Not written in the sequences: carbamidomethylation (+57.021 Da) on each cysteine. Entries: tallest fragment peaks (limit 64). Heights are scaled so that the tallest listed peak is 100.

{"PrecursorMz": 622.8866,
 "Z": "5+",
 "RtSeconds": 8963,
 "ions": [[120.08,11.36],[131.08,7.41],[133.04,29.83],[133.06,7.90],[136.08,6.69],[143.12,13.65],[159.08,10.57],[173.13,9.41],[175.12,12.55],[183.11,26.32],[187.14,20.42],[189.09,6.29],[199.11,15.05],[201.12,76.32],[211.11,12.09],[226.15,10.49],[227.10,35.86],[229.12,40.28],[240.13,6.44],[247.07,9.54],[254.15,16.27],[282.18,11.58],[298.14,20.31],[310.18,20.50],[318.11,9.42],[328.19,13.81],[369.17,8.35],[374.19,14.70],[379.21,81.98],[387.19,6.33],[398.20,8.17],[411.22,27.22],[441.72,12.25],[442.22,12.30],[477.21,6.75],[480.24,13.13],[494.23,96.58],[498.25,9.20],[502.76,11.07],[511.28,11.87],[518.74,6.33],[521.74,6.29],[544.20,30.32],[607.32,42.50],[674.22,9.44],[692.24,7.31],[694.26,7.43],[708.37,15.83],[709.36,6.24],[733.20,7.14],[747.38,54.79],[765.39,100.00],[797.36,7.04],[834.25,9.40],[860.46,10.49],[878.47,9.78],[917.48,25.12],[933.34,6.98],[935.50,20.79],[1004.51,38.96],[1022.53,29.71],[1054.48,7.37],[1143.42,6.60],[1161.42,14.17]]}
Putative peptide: unknown

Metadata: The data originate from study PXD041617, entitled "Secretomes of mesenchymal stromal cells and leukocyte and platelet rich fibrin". Sampled organism(s): Homo sapiens. The study compares the secreted proteome of human bone marrow mesenchymal stromal cells with that of leukocyte- and platelet-rich fibrin, an established growth-factor therapy, in the context of wound healing and regeneration. Conditioned media from three donors per group were analysed by label-free quantitative proteomics, with an additional pooled sample per group. Protease used: trypsin. Fragmentation by HCD; spectra measured on LTQ Orbitrap Elite.